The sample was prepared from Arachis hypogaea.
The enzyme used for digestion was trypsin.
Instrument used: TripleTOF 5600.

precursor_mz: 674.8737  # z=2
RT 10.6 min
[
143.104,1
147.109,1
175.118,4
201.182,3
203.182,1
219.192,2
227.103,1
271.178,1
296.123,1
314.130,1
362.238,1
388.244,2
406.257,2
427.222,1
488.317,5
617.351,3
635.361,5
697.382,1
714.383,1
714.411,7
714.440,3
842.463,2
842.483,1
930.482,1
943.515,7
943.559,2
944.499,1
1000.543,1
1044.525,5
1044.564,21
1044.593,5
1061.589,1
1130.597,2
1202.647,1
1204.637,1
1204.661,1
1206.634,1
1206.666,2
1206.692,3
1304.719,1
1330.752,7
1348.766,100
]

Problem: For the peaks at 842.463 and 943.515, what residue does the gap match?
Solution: The residue mass of threonine (T) is 101.048, which matches the gap of 101.052.

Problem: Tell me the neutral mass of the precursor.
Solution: M = (m/z − 1.00728) × 2 = 1347.733 Da.

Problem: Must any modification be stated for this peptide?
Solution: Yes (an iTRAQ 8-plex tag on the N-terminus).

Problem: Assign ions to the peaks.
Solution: 175.118 (y1 +R), 488.317 (y4 +SII), 617.351 (y5 +E), 714.411 (y6 +P), 842.463 (y7 +Q), 943.515 (y8 +T), 406.257 (b1 +(+304.21)-T), 635.361 (b3 +TQ), 271.178 (y2-NH3), 697.382 (y6-NH3), 930.482 (b6-H2O), 1348.766 (parent), 296.123 (int PES-H2O), 314.130 (int PES)

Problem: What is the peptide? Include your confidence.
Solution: (+304.21)-TTQPESIIR
Certainty: 0.99
Next best: nothing close

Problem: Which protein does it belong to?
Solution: Uncharacterized protein (Ahy_B06g080530, A0A444YI88), residues 295 to 303; it is shared, with other genes numbering 1.

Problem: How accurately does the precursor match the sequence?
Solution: Since the calculated m/z is 674.8905, the error works out to -24.9 ppm.

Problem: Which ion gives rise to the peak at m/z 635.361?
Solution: mz=635.361; ion=b3; description=the first 3 residues (TTQ), charge 1+

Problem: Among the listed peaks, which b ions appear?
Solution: b1 and b3.